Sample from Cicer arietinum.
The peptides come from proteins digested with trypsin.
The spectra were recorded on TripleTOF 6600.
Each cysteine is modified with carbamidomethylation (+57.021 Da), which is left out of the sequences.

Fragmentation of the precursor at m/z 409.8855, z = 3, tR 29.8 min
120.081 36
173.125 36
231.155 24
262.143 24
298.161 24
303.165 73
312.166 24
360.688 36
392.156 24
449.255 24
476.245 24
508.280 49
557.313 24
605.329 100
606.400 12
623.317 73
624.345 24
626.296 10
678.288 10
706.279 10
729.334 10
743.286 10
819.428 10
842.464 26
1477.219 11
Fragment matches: {"262.143": "y2 +DK", "508.280": "y4 +VF", "605.329": "y5 +P", "303.165": "y5^2+", "476.245": "b4", "623.317": "b5 +F", "312.166": "b5^2+", "360.688": "b6^2+ +P", "819.428": "b7 +V", "120.081": "immonium F"}
Peptide: FKAEFPVFDK [99%]
Theoretical neutral mass: 1226.6336 Da; Precursor error: +0.9 ppm; Explained intensity: 61%; Protein match: Glutathione peroxidase (LOC101488996, A0A1S2YEV0); Order not shown by the fragments: F1-E4, D9-K10